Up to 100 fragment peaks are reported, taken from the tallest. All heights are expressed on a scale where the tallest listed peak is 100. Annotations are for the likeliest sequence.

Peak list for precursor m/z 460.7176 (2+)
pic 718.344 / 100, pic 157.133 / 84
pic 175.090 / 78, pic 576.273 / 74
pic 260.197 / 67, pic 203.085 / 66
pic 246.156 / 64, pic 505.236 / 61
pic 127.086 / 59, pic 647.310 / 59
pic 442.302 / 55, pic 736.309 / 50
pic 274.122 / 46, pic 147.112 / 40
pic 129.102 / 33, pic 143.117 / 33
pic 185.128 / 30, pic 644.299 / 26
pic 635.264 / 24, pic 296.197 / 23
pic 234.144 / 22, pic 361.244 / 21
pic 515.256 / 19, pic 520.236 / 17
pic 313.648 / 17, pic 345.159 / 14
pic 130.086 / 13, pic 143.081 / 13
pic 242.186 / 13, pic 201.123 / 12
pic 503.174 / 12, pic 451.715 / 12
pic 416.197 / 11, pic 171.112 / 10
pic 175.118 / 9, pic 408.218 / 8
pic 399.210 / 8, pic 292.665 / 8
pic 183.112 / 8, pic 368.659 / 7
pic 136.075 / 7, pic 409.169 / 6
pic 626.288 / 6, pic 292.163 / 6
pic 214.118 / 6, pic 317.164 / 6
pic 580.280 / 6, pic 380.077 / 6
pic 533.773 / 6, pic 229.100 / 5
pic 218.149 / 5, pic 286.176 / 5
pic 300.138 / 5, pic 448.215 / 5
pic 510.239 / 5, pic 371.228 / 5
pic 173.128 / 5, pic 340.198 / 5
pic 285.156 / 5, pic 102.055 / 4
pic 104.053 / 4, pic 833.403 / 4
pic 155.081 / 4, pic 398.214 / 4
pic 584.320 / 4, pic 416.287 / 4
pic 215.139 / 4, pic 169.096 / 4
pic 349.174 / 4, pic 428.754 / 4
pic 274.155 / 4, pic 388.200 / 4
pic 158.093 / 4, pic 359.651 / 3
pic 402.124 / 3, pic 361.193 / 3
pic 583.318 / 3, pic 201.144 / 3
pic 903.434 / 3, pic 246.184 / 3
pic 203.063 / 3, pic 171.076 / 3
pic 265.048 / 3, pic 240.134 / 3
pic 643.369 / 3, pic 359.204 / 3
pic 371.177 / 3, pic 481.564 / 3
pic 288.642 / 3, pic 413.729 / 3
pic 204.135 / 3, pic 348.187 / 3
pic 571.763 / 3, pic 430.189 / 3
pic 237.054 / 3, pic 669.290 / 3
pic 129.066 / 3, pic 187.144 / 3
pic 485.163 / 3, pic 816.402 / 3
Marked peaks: 104.05 is immonium M, 158.09 is y1-NH3+, 175.09 is a2+, 175.12 is y1+, 203.09 is b2+, 214.12 is internal AAA, 246.16 is y2+, 274.12 is b3+, 288.64 is y6++, 317.16 is a4+, 345.16 is b4+, 388.20 is a5+, 416.20 is b5+, 448.22 is y4+, 451.72 is precursor-H2O++, 505.24 is y5+, 576.27 is y6+, 647.31 is y7+, 718.34 is y8+
Possible peptides:
- AMAAAGSDAR | 0.99
PTMs: none | Calculated mass: 919.4182 Da | Mass error: +2.7 ppm | Cleavages seen: 7 of 9 | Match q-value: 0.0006 | Precursor neutral mass: 919.421 Da

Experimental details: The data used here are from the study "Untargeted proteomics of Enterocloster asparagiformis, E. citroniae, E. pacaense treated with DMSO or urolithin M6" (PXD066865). Sample conditions: material: cell lysate; treatment: vehicle (DMSO); time: 4 h. Proteolysis was carried out with trypsin. Run on Orbitrap Fusion.